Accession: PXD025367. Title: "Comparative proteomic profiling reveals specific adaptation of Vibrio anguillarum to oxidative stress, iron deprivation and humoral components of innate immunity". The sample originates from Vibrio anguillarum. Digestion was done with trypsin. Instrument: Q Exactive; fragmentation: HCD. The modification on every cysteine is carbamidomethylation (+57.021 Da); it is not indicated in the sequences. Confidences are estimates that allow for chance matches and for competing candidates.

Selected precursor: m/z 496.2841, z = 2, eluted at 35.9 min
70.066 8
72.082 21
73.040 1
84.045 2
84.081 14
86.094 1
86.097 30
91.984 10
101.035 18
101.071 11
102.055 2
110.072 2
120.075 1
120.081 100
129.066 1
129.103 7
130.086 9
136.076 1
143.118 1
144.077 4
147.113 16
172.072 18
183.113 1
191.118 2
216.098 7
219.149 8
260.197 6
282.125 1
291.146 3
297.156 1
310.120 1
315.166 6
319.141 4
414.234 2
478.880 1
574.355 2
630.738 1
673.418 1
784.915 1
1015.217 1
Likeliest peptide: [Carbamyl]-GAFVSQVIK, high
Formula: C45H74N12O13
Theoretical neutral mass: 990.5498 Da
Measured neutral mass: 990.554 Da
Order taken from the database: S5-V7
Peak annotations: 72.082 is V immonium, 73.040 is a(1), 84.045 is Q-NH3 immonium, 84.081 is K-NH3 immonium, 86.097 is L/I immonium, 101.035 is b(1), 101.071 is Q immonium, 120.081 is F immonium, 129.103 is y(1)-H2O, 130.086 is y(1)-NH3, 144.077 is a(2), 147.113 is y(1), 172.072 is b(2), 216.098 is int. SQ, 260.197 is y(2), 291.146 is a(3), 297.156 is int. VSQ-H2O, 315.166 is int. VSQ, 319.141 is b(3), 414.234 is int. VSQV, 574.355 is y(5)